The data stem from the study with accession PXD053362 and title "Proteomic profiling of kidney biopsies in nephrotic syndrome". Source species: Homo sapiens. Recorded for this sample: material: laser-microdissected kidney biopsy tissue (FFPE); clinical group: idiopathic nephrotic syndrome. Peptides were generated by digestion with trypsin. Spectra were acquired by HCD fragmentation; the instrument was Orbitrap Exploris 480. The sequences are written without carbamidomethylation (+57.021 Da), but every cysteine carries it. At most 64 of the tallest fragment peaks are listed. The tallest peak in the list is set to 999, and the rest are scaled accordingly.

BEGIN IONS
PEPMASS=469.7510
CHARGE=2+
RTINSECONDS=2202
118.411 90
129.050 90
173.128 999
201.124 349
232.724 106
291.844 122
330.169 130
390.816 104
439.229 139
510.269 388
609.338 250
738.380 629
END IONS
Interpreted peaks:
y3 +TYR: 439.229
y4 +A: 510.269
y5 +V: 609.338
y6 +E: 738.380
b2 +SL: 201.124
b3 +E: 330.169
a2: 173.128
Putative IDs:
1. SLEVATYR	99%
Modified residues: none
Matched intensity: 85%
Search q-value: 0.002
Specificity: one end was not made by the enzyme
Residues whose order the peaks leave open: S1-L2, T6-R8